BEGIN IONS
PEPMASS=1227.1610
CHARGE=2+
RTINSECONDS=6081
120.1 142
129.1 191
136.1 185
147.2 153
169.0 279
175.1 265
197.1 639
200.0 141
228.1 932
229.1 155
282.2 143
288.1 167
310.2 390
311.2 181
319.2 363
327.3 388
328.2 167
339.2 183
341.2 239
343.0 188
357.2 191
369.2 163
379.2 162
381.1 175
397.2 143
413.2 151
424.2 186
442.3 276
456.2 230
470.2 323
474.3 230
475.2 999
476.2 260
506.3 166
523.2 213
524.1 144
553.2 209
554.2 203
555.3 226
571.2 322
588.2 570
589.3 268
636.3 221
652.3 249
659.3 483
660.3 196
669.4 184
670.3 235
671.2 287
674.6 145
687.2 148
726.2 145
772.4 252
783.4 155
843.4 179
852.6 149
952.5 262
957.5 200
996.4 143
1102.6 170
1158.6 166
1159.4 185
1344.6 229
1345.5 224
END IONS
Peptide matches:
1. LNVPVIC(+57.02)TVIGEGGSGGALAIGVGDK - almost certain
Calculated monoisotopic mass: 2452.2996 Da
Intensity explained: 49%
Bond coverage: 16 of 25
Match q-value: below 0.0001
Neutral mass: 2452.307 Da
Order taken from the database: L1-N2, C7-V9, G11-E12, G13-S15, G22-V23, G24-D25
Fragment assignments: 129.1: y1-H2O, 147.2: y1, 200.0: a2, 228.1: b2, 310.2: b3-NH3, 319.2: y3, 327.3: b3, 424.2: b4, 475.2: y5, 476.2: y5 M+1, 506.3: b5-NH3, 523.2: b5, 571.2: y6-NH3 or y14-H2O(2+), 588.2: y6, 589.3: y6 M+1, 636.3: b6, 659.3: y7, 660.3: y7 M+1, 772.4: y8, 843.4: y9, 957.5: y11, 996.4: b9, 1158.6: y14, 1344.6: y16, 1345.5: y16 M+1

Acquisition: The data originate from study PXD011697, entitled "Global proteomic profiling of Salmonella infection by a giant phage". Sample from Salmonella phage SPN3US. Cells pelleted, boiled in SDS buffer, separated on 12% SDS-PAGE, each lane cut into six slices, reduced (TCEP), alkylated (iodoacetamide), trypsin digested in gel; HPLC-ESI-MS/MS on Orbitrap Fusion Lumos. Conditions of this sample: material: cells; medium: M9CA medium with glucose. Proteins were proteolysed with trypsin. Mass spectrometer used: Orbitrap Fusion Lumos. Fragment tolerance: 0.5 m/z.